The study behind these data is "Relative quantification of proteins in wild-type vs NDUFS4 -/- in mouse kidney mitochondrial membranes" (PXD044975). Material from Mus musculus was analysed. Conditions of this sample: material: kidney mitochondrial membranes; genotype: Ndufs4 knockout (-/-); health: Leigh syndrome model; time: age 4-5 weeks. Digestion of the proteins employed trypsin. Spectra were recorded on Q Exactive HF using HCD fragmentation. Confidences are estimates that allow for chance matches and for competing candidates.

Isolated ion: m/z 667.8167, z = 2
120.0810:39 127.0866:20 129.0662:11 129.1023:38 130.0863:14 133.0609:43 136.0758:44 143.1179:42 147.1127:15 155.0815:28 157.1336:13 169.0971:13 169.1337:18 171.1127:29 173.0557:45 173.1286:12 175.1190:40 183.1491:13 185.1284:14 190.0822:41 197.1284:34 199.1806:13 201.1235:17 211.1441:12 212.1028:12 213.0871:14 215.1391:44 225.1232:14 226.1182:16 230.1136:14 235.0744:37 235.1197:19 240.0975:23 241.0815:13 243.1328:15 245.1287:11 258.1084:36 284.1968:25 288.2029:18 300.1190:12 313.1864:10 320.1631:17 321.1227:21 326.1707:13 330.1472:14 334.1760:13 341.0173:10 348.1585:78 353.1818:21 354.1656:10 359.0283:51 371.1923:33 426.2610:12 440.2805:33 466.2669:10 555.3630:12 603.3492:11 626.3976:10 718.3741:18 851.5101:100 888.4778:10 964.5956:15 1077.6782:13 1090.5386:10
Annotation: 133.0609 y1+ +N; 190.0822 y2+ +G; 321.1227 y3+ +M; 171.1127 b2+ +GI; 284.1968 b3+ +L; 173.0557 y2-NH3+; 143.1179 a2+
Assignment: GILAADESVGTMGN, probability 65%